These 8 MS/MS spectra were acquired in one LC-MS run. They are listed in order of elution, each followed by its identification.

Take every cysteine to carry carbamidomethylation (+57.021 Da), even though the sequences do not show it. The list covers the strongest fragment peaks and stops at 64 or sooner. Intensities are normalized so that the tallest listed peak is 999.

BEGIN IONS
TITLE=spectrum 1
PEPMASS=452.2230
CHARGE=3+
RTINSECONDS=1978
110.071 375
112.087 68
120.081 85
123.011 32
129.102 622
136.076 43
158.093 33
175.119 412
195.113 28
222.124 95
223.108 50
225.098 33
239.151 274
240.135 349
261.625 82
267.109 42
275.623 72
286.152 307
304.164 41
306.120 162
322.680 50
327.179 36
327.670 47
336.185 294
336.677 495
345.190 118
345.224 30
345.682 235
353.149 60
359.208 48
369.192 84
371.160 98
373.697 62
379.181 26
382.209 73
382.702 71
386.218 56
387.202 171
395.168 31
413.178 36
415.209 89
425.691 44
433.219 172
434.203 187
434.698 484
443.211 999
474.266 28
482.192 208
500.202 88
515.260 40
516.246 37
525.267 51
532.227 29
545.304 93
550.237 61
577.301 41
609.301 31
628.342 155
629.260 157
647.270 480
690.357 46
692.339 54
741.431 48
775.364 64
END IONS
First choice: HSTSHLM[Oxidation]AEAVR (99%)
PTMs: oxidation on M7; Theoretical neutral mass: 1353.6459 Da; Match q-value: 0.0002; Order not shown by the fragments: A10-V11
Ion assignments: {"y1": 175.119, "imm H": 110.071, "y6-64": 628.342, "y5": 545.304, "b5^2": 275.623, "imm R-17": 112.087, "b5": 550.237, "y6": 692.339, "y11-64^2": 577.301, "y9^2": 515.260, "b4": 413.178, "b2": 225.098, "y1-17": 158.093, "b4-18": 395.168, "y11^2": 609.301, "y3": 345.224, "b5-18": 532.227, "y4": 474.266}

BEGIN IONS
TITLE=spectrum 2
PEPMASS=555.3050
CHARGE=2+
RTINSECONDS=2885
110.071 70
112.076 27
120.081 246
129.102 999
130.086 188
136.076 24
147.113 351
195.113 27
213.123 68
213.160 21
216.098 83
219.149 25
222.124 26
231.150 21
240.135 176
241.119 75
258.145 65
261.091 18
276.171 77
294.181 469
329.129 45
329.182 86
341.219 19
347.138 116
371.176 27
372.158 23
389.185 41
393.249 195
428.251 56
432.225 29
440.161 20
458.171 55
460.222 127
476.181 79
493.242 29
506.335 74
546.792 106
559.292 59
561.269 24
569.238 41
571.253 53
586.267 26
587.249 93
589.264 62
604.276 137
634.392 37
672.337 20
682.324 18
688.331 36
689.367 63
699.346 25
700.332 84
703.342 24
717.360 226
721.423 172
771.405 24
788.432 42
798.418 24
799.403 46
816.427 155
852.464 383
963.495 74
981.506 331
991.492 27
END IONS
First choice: KEMSQIVFK (99%)
PTMs: none; Theoretical neutral mass: 1108.5951 Da; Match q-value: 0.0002; Order not shown by the fragments: none
Ion assignments: {"y1-18": 129.102, "y2": 294.181, "y7": 852.464, "y1": 147.113, "y8": 981.506, "imm F": 120.081, "b6": 717.360, "y3": 393.249, "y1-17": 130.086, "b2-18": 240.135, "y6": 721.423, "b7": 816.427, "b5": 604.276, "internal MSQI": 460.222, "internal MSQ": 347.138, "p-17^2": 546.792, "b5-17": 587.249, "internal SQI": 329.182, "b6-17": 700.332, "internal SQ": 216.098, "internal EMSQ": 476.181, "y2-18": 276.171, "b2-17": 241.119, "b8": 963.495, "y4": 506.335, "b2": 258.145, "a6": 689.367, "internal SQIV": 428.251, "b7-17": 799.403, "internal MSQ-18": 329.129, "a7": 788.432, "b3": 389.185, "y5": 634.392, "b3-18": 371.176, "b5-18": 586.267, "b6-18": 699.346, "b7-18": 798.418, "b3-17": 372.158, "internal IV": 213.160, "internal QIV": 341.219, "internal EM": 261.091}

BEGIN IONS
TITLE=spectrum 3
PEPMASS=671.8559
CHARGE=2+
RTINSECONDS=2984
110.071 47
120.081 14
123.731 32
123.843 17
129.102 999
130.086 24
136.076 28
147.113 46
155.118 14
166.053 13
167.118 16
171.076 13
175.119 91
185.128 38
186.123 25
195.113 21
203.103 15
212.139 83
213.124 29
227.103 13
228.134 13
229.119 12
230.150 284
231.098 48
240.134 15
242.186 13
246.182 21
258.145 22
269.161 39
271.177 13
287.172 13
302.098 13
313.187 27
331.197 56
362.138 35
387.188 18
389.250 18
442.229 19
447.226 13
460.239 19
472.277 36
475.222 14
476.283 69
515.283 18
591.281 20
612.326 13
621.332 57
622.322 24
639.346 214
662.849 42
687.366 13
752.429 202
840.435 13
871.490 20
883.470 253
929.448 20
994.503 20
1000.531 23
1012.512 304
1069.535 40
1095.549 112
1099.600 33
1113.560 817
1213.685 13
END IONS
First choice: TKTEMIYSTLR (99%)
PTMs: none; Theoretical neutral mass: 1341.6962 Da; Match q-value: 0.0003; Order not shown by the fragments: T9-L10
Ion assignments: {"y9": 1113.560, "y8": 1012.512, "b2": 230.150, "y7": 883.470, "y5": 639.346, "y6": 752.429, "y9-18": 1095.549, "y1": 175.119, "b2-18": 212.139, "y4": 476.283, "y10^2": 621.332, "b3": 331.197, "internal TE": 231.098, "p-18^2": 662.849, "internal TEM": 362.138, "b2-17": 213.124, "imm Y": 136.076, "b3-18": 313.187, "y5-17": 622.322, "y8-18": 994.503, "b5": 591.281, "b4-18": 442.229, "b4": 460.239, "y3": 389.250, "internal TE-28": 203.103, "internal TEMI": 475.222, "y2-17": 271.177, "y10-18^2": 612.326}

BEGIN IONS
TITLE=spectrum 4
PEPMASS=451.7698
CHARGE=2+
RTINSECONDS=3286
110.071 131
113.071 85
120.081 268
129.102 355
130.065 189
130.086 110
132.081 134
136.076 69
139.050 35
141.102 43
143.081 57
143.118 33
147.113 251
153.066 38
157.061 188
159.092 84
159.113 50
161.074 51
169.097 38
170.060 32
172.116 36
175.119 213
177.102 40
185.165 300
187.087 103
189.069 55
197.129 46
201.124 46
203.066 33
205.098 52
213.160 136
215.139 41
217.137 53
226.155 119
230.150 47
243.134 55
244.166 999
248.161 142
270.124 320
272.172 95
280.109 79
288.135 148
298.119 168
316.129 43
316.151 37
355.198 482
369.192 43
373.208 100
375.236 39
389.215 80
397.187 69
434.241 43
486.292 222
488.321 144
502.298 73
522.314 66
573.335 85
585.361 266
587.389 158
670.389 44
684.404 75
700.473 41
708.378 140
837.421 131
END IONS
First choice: SDIVILSR (90%)
PTMs: none; Theoretical neutral mass: 901.5233 Da; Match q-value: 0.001; Order not shown by the fragments: S1-D2, L6-S7
Ion assignments: {"y1": 175.119, "y5": 587.389, "y4": 488.321, "y6": 700.473, "y3": 375.236, "b3": 316.151, "b2": 203.066}
Probably mixed in: FKQEFPAIVDR (3+, m/z 450.58): y3 389.215, y4 502.298, y5 573.335, y6 670.389

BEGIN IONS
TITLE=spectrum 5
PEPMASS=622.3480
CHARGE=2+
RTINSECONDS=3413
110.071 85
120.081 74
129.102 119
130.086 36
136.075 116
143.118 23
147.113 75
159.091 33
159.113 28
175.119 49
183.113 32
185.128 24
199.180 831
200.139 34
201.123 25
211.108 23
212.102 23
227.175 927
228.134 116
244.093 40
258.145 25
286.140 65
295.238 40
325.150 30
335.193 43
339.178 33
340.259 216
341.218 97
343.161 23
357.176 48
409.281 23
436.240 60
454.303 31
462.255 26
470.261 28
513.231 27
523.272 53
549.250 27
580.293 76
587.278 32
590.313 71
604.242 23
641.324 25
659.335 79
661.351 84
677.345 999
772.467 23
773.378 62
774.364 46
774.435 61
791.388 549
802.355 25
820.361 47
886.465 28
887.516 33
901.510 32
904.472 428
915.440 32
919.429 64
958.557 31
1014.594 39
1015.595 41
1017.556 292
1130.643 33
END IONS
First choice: ADVALIAGATVDK (90%)
PTMs: none; Theoretical neutral mass: 1242.6820 Da; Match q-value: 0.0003; Order not shown by the fragments: A1-V3, G8-A9, T10-D12
Ion assignments: {"y1-18": 129.102, "y7": 661.351, "y1": 147.113, "y6": 590.313, "b3": 286.140, "y8": 774.435, "b4": 357.176, "y1-17": 130.086, "y9": 887.516, "y10": 958.557, "b5": 470.261, "y4": 462.255, "a3": 258.145}
Probably mixed in: LLIINPGSTSTK (2+, m/z 622.37): b2 227.175, y3 335.193, b3 340.259, y4 436.240, y5 523.272, y6 580.293, y7 677.345, y8 791.388, y9 904.472, y10 1017.556, y11 1130.643

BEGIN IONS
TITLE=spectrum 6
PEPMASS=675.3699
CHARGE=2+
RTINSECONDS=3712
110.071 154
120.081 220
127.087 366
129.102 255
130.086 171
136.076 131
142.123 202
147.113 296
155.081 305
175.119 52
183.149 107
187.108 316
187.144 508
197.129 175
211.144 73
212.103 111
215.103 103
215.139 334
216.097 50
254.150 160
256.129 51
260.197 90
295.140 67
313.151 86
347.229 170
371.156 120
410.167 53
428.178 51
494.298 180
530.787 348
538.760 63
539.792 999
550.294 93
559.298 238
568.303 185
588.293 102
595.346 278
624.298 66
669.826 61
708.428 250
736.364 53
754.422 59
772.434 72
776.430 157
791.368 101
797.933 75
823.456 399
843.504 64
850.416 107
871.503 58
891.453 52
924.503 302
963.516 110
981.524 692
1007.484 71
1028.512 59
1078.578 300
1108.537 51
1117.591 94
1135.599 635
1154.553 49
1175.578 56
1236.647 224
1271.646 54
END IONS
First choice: ITGPGTDLTFSIK (99%)
PTMs: none; Theoretical neutral mass: 1348.7238 Da; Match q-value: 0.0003; Order not shown by the fragments: none
Ion assignments: {"y10^2": 539.792, "y9": 981.524, "y11": 1135.599, "a2": 187.144, "y7": 823.456, "internal GP-28": 127.087, "y10-18^2": 530.787, "b2": 215.139, "internal GP": 155.081, "y8": 924.503, "y10": 1078.578, "y1": 147.113, "y5": 595.346, "y1-18": 129.102, "y6": 708.428, "y11-18^2": 559.298, "y12": 1236.647, "imm F": 120.081, "y11^2": 568.303, "y4": 494.298, "b2-18": 197.129, "y1-17": 130.086, "y3": 347.229, "b3-18": 254.150, "internal PGTD": 371.156, "internal GPG": 212.103, "y9-18": 963.516, "y11-18": 1117.591, "y2": 260.197, "internal TGPG": 313.151, "b7-18": 624.298, "internal TGP": 256.129}

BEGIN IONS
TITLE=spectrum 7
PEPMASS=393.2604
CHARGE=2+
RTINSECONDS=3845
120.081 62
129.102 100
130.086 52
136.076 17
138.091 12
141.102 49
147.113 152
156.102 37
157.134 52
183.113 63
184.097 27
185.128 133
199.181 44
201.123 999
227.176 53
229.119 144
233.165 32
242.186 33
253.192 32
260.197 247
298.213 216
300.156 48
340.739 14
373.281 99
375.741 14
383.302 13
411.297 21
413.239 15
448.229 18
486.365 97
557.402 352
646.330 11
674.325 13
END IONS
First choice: DLALILK (95%)
PTMs: none; Theoretical neutral mass: 784.5058 Da; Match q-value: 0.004; Order not shown by the fragments: D1-L2
Ion assignments: {"a2": 201.123, "y5": 557.402, "y2": 260.197, "internal LAL": 298.213, "y1": 147.113, "b2": 229.119, "internal LA": 185.128, "y1-18": 129.102, "y3": 373.281, "y4": 486.365, "internal LI": 227.176, "y1-17": 130.086, "internal LA-28": 157.134, "b3": 300.156, "internal LI-28": 199.181, "y2-18": 242.186, "internal LALI": 411.297, "b4": 413.239}

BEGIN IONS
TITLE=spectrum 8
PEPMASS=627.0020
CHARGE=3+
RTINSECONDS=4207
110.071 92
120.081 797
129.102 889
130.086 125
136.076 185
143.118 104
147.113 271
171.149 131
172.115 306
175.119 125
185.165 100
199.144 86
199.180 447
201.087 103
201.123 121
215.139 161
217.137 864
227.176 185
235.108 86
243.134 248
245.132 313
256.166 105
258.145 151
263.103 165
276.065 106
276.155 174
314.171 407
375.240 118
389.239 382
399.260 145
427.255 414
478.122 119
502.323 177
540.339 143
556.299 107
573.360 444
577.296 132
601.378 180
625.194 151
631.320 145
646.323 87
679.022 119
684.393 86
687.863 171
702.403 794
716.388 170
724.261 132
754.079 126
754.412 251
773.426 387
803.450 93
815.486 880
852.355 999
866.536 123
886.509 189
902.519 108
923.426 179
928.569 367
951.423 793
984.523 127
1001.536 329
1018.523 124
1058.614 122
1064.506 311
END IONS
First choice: KVFSDCDVIIEAIIEK (99%)
PTMs: only the fixed ones; Theoretical neutral mass: 1877.9809 Da; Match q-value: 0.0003; Order not shown by the fragments: K1-F3, S4-D5, C6-D7
Ion assignments: {"b7": 852.355, "y1-18": 129.102, "y7": 815.486, "imm F": 120.081, "y6": 702.403, "b8": 951.423, "internal II-28": 199.180, "y5": 573.360, "internal IIEA": 427.255, "internal IEA": 314.171, "y3": 389.239, "y8": 928.569, "b9": 1064.506, "y1": 147.113, "internal IE": 243.134, "internal II": 227.176, "a8": 923.426, "y4": 502.323, "y2": 276.155, "internal IE-28": 215.139, "y2-18": 258.145, "b5": 577.296, "y1-17": 130.086, "internal SDCD": 478.122, "b3": 375.240, "internal DC": 276.065, "internal EA": 201.087, "internal FS": 235.108, "y6-18": 684.393}

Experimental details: enzyme=trypsin. The spectra come from Orbitrap Exploris 480, and fragmentation was by HCD.